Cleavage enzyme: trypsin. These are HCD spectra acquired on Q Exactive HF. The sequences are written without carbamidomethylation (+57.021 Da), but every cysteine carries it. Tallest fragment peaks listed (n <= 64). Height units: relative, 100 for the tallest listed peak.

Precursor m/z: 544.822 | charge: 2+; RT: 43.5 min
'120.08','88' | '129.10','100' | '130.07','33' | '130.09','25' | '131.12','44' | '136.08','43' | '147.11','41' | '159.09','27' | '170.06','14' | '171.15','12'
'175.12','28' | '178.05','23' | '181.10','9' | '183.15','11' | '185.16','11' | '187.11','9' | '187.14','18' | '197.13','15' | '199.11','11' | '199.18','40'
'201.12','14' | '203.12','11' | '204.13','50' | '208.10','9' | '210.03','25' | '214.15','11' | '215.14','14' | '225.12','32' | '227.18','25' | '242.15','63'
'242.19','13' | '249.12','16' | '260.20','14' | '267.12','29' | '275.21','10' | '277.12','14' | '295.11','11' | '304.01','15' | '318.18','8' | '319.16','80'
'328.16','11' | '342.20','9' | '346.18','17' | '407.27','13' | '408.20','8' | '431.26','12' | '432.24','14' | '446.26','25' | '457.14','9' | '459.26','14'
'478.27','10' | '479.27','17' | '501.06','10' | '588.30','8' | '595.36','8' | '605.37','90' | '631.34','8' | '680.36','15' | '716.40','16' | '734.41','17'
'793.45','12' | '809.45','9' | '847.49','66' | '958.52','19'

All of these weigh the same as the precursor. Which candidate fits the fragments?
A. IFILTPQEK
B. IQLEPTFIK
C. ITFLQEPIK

B. A count of matched b and y ions gives 1 for A, 7 for B and 3 for C.

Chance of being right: 99%
Fragment ions:
* 147.11 = y1
* 260.20 = y2
* 407.27 = y3
* 605.37 = y5
* 734.41 = y6
* 847.49 = y7
* 242.15 = b2
* 129.10 = y1-H2O
* 130.09 = y1-NH3
* 242.19 = y2-H2O
* 716.40 = y6-H2O
* 958.52 = y8-NH3
* 479.27 = y8-H2O 2+
* 225.12 = b2-NH3
* 214.15 = a2
* 328.16 = int(PTF-H2O)
* 346.18 = int(PTF)
* 459.26 = int(PTFI)
* 120.08 = Imm-F